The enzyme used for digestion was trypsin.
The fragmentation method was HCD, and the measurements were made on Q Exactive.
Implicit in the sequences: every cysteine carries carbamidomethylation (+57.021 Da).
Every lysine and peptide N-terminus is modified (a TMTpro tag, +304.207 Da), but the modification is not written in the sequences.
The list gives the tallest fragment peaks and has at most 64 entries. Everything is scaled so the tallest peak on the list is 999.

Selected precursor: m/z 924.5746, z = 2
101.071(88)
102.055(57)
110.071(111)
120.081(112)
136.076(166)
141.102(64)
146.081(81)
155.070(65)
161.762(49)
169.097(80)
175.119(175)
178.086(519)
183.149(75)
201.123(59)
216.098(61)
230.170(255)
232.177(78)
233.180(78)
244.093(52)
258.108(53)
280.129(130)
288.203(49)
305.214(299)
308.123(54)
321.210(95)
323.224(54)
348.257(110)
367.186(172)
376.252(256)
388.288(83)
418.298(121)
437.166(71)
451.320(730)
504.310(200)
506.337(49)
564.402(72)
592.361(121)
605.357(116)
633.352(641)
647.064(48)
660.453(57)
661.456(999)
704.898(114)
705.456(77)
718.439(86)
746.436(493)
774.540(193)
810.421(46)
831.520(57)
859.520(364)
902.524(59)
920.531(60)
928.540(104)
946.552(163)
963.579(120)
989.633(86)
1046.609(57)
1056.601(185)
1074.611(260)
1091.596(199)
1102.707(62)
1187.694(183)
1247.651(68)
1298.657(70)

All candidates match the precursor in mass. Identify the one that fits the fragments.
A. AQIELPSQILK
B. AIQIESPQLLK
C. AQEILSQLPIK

Answer: C (AQEILSQLPIK). Matched b and y ions by option: 8 for A, 6 for B and 14 for C.

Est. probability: 99%
Peak annotations:
* 101.071 = immonium Q
* 102.055 = immonium E
* 201.123 = int LS
* 216.098 = int SQ
* 258.108 = int QE
* 305.214 = cleaved tag
* 348.257 = a1
* 376.252 = b1
* 451.320 = y1
* 504.310 = b2
* 564.402 = y2
* 605.357 = a3
* 633.352 = b3
* 661.456 = y3
* 718.439 = a4
* 746.436 = b4
* 774.540 = y4
* 831.520 = a5
* 859.520 = b5
* 928.540 = b6-H2O
* 946.552 = b6
* 989.633 = y6
* 1046.609 = a7
* 1056.601 = b7-H2O
* 1074.611 = b7
* 1102.707 = y7
* 1187.694 = b8